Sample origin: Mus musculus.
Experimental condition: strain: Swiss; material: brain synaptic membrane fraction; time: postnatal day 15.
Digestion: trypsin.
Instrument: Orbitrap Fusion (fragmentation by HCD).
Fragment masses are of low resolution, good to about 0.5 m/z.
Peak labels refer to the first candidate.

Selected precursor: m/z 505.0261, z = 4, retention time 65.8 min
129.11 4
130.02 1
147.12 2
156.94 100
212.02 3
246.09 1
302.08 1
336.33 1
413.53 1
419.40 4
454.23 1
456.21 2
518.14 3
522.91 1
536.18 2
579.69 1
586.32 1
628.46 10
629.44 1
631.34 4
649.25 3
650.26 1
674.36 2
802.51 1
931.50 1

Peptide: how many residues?
Number of residues: 17.

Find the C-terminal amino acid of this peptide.
Lysine (K)

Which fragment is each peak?
129.11 [y1-H2O+], 147.12 [y1+], 419.40 [y11+++], 518.14 [b4-H2O+], 536.18 [b4+], 628.46 [y11++], 631.34 [b5-H2O+], 649.25 [b5+], 650.26 [b5+ 13C], 674.36 [y6+], 931.50 [y8+]

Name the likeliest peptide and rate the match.
EYKDIIPNIEKVDDVVK, probability 99%

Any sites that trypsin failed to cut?
2, located after K3 and K11.

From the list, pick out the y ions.
y1, y6, y8 and y11.